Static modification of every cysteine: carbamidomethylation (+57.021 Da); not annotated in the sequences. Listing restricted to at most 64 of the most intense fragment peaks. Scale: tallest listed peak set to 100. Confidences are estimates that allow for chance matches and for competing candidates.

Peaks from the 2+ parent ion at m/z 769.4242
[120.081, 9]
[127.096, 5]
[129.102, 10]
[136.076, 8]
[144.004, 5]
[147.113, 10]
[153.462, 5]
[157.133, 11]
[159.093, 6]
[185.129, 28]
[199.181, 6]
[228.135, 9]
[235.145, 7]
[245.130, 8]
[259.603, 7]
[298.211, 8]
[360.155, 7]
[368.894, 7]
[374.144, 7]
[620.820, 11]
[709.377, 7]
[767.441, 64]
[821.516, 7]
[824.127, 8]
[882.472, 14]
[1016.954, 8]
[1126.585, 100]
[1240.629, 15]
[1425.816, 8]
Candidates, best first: {"ALINPFDPSHVTVK": "probable"}
Share of listed intensity explained: 75%
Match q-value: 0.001
Precursor neutral mass: 1536.834 Da
Residues whose order the peaks leave open: A1-L2, P5-F6, P8-V13
Peak assignments:
1126.585 y10
767.441 y7
185.129 b2
1240.629 y11
882.472 y8
157.133 a2
620.820 y11++
129.102 y1-H2O
147.113 y1
228.135 internal IN
120.081 imm(F)
298.211 b3
245.130 internal PF
360.155 internal PFD

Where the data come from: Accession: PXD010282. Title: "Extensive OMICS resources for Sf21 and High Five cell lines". Organisms in this study: Spodoptera frugiperda and Trichoplusia ni. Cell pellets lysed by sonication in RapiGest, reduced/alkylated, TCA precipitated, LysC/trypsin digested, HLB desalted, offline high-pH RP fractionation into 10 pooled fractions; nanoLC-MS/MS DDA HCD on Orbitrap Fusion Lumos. The proteins had been digested by trypsin. Note that fragments of known charge are reported as if singly charged.